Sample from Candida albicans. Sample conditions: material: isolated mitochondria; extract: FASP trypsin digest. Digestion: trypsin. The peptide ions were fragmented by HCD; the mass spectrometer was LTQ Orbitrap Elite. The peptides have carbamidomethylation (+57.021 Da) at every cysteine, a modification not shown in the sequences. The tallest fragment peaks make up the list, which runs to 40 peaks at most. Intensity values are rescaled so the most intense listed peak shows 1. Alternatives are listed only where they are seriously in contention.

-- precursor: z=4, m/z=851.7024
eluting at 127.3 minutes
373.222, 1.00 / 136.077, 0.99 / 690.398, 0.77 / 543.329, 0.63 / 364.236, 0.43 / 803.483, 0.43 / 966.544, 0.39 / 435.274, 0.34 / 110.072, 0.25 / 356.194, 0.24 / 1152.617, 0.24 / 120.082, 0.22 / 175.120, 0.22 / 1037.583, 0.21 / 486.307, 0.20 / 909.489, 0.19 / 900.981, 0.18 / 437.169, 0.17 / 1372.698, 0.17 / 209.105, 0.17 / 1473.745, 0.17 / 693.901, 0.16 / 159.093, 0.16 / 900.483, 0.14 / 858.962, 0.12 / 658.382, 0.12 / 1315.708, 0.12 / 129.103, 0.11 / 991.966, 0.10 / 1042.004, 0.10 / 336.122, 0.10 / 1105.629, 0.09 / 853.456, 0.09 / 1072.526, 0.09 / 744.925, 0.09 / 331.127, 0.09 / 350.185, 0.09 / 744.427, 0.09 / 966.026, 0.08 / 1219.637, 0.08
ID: LLHAPAKPNYPIATNDTLTGYDAYLFGIPTR
Assignment confidence: confident
Modifications: none | Monoisotopic mass: 3402.7612 Da | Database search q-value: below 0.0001
Explained peaks: {"110.072": "imm. H", "120.082": "imm. F", "136.077": "imm. Y", "175.120": "y1", "209.105": "int HA", "331.127": "int TND", "336.122": "int GYD", "356.194": "y3-NH3", "364.236": "b3", "373.222": "y3", "435.274": "b4", "437.169": "int TGYD", "486.307": "y4", "543.329": "y5", "658.382": "b12++", "690.398": "y6", "693.901": "b13++", "744.427": "b14++", "744.925": "b14++ 13C", "803.483": "y7", "858.962": "b16++", "900.483": "b17-H2O++", "900.981": "b17-NH3++", "909.489": "b17++", "966.026": "b18++", "966.544": "y8", "1037.583": "y9", "1105.629": "b10", "1152.617": "y10", "1219.637": "b23++", "1372.698": "y12", "1473.745": "y13"}